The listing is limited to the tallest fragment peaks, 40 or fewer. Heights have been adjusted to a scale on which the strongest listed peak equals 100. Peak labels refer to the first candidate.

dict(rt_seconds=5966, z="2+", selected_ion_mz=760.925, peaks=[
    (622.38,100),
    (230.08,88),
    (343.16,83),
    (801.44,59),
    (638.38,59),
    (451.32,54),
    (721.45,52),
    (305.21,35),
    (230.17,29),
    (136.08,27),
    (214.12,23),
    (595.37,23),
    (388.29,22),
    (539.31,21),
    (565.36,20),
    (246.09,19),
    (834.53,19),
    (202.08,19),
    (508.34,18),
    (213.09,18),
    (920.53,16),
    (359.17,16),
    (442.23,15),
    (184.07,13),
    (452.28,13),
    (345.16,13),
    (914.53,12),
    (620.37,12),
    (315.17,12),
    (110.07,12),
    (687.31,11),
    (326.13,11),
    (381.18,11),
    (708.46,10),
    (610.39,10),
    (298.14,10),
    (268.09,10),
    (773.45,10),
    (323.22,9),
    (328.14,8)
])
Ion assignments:
- 451.32: y1 +K[+304.2071]
- 565.36: y2 +N
- 622.38: y3 +G
- 721.45: y4 +V
- 834.53: y5 +L
- 230.08: b2 +ND
- 343.16: b3 +I
- 442.23: b4 +V
- 687.31: b6 +NM
- 326.13: b3-NH3
- 202.08: a2
- 315.17: a3
- 214.12: internal-VN
- 246.09: internal-NM
- 345.16: internal-VNM
- 359.17: internal-NML
- 305.21: tag ion
Potential peptides:
#1 NDIVNMLVGNK[+304.2071]	99%
Formula: C59[13C]7H114N16[15N]2O20S
Intensity explained: 58%
Backbone bonds with an ion: 8 of 10
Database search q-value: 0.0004
Organism: Mus musculus
Measured neutral mass: 1519.835 Da
Order taken from the database: N1-D2, N5-M6

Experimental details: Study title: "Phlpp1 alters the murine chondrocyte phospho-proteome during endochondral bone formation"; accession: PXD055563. The sample material stems from Mus musculus. Protease: trypsin. Instrument = Orbitrap Fusion Lumos.